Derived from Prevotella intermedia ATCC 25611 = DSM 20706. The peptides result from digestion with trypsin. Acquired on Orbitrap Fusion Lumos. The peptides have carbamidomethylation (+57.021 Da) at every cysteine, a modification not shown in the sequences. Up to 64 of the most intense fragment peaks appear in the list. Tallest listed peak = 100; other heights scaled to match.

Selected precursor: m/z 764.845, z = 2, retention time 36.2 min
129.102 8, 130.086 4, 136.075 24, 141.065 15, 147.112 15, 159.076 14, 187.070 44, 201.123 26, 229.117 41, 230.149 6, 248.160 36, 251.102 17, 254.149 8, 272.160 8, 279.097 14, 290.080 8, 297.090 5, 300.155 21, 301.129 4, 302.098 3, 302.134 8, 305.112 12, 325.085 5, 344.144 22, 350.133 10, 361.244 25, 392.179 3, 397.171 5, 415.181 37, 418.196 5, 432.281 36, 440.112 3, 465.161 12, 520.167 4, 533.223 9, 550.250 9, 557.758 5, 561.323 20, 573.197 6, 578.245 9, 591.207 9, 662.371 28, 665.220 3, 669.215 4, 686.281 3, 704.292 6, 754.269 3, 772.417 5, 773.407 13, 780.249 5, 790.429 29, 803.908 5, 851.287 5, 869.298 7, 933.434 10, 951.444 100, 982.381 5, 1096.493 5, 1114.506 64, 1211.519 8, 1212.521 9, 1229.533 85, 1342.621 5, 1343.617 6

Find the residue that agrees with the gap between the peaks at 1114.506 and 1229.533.
Gap 115.027: aspartate (D), residue mass 115.027.

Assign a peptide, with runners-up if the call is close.
ADIDYCQ[+0.9840]TEALTK
Est. probability: 98%

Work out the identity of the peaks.
147.112 = y(1), 248.160 = y(2), 361.244 = y(3), 432.281 = y(4), 561.323 = y(5), 662.371 = y(6), 951.444 = y(8), 1114.506 = y(9), 557.758 = y(9)²⁺, 1229.533 = y(10), 1342.621 = y(11), 187.070 = b(2), 300.155 = b(3), 415.181 = b(4), 578.245 = b(5), 129.102 = y(1)-H2O, 130.086 = y(1)-NH3, 230.149 = y(2)-H2O, 773.407 = y(7)-H2O, 933.434 = y(8)-H2O, 1096.493 = y(9)-H2O, 1211.519 = y(10)-H2O, 397.171 = b(4)-H2O, 159.076 = a(2), 272.160 = a(3), 550.250 = a(5), 201.123 = int(DI-CO), 229.117 = int(DI), 251.102 = int(DY-CO), 279.097 = int(DY), 290.080 = int(CQ[+0.9840]), 302.134 = int(TEA), 344.144 = int(DID), 392.179 = int(IDY), 520.167 = int(CQ[+0.9840]TE), 136.075 = Y immonium, 1212.521 = y(10)-H2O M+1, 1343.617 = y(11) M+1